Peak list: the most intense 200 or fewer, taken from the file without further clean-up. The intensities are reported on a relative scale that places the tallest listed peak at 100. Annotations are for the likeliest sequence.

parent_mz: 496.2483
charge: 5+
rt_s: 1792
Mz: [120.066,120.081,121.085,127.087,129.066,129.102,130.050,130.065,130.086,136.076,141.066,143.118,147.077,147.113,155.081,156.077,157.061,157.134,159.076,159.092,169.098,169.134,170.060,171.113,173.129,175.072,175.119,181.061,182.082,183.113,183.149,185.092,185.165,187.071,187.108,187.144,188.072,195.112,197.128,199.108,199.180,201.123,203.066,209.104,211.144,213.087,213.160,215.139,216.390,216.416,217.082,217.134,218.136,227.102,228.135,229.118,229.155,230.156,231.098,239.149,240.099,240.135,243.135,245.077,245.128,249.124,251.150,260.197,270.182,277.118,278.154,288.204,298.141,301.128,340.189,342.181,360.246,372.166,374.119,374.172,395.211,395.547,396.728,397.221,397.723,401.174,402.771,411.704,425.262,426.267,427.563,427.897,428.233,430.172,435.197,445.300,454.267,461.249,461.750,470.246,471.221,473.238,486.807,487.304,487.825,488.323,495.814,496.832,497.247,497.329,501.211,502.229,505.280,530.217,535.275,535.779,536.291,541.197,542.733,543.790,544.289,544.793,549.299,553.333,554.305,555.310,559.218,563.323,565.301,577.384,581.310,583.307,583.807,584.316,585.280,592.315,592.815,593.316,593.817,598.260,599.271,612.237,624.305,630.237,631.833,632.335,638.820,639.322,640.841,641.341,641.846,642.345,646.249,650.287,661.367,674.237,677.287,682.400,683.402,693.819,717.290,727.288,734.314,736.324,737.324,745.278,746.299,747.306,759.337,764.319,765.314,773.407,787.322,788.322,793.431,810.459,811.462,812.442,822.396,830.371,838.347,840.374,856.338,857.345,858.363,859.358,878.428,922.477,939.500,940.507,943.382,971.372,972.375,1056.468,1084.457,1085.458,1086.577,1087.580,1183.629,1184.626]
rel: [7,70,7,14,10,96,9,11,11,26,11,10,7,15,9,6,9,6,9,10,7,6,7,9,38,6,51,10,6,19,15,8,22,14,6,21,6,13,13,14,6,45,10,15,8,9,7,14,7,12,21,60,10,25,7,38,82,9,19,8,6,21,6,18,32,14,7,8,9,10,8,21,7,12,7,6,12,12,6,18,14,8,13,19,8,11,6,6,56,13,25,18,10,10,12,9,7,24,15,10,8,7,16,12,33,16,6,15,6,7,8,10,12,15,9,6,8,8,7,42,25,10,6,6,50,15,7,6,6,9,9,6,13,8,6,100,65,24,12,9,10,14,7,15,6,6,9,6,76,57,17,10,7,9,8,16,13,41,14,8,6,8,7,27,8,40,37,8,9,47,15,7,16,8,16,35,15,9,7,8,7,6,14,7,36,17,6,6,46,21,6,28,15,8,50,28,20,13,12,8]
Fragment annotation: [(175.119, "y1 +R"), (288.204, "y2 +L"), (425.262, "y3 +H"), (554.305, "y4 +E"), (682.400, "y5 +K"), (228.135, "y5+++"), (810.459, "y6 +Q"), (939.500, "y7 +E"), (1086.577, "y8 +F"), (543.790, "y8++"), (1183.629, "y9 +P"), (592.315, "y9++"), (395.211, "y9+++"), (640.841, "y10++ +P"), (427.563, "y10+++"), (229.118, "b2 +ID"), (787.322, "b6"), (858.363, "b7 +A"), (1084.457, "b9 +PE"), (542.733, "b9++"), (599.271, "b10++ +I"), (536.291, "y4-H2O"), (793.431, "y6-NH3"), (396.728, "y6-H2O++"), (397.221, "y6-NH3++"), (922.477, "y7-NH3"), (461.249, "y7-H2O++"), (535.275, "y8-NH3++"), (583.307, "y9-H2O++"), (583.807, "y9-NH3++"), (631.833, "y10-H2O++"), (201.123, "a2"), (830.371, "a7"), (1056.468, "a9"), (169.098, "AP internal"), (183.149, "IP-CO internal"), (195.112, "PP internal"), (199.108, "PE-CO internal"), (209.104, "HA internal"), (211.144, "IP internal"), (215.139, "EI-CO internal"), (217.082, "DE-CO internal"), (217.134, "PF-CO internal"), (227.102, "PE internal"), (243.135, "EI internal"), (245.077, "DE internal"), (245.128, "PF internal"), (249.124, "FE-CO internal"), (251.150, "HL internal"), (277.118, "FE internal"), (298.141, "APE internal"), (301.128, "YH internal"), (340.189, "PEI internal"), (342.181, "PPF internal"), (372.166, "YHA internal"), (374.119, "DEE internal"), (374.172, "PFE internal"), (430.172, "EYH internal"), (435.197, "HAPE internal"), (471.221, "PPFE internal"), (501.211, "EYHA internal"), (502.229, "PFEQ internal"), (559.218, "EEYH internal"), (120.081, "F immonium"), (136.076, "Y immonium"), (121.085, "F immonium 13C"), (218.136, "PF-CO internal 13C"), (395.547, "y9+++ 13C"), (397.723, "y6-NH3++ 13C"), (426.267, "y3 13C"), (427.897, "y10+++ 13C"), (428.233, "y10+++ 13C2"), (461.750, "y7-H2O++ 13C"), (535.779, "y8-NH3++ 13C"), (544.289, "y8++ 13C"), (544.793, "y8++ 13C2"), (555.310, "y4 13C"), (592.815, "y9++ 13C"), (593.316, "y9++ 13C2"), (593.817, "y9++ 13C3"), (632.335, "y10-H2O++ 13C"), (641.341, "y10++ 13C"), (641.846, "y10++ 13C2"), (642.345, "y10++ 13C3"), (683.402, "y5 13C"), (788.322, "b6 13C"), (811.462, "y6 13C"), (940.507, "y7 13C"), (1085.458, "b9 13C"), (1087.580, "y8 13C"), (1184.626, "y9 13C")]
Candidate sequences:
* IDEEYHAPEIPPFEQKEHLR (confident, 99%)
PTMs: none
Chemical formula: C112H165N29O35
Precursor error: +1.1 ppm
Backbone bonds with an ion: 14 of 19
Measured neutral mass: 2476.205 Da

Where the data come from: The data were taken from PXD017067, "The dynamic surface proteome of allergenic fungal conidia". Recorded for this sample: organism: Alternaria alternata; material: resting conidia. The digestion used trypsin. Instrument used: Q Exactive.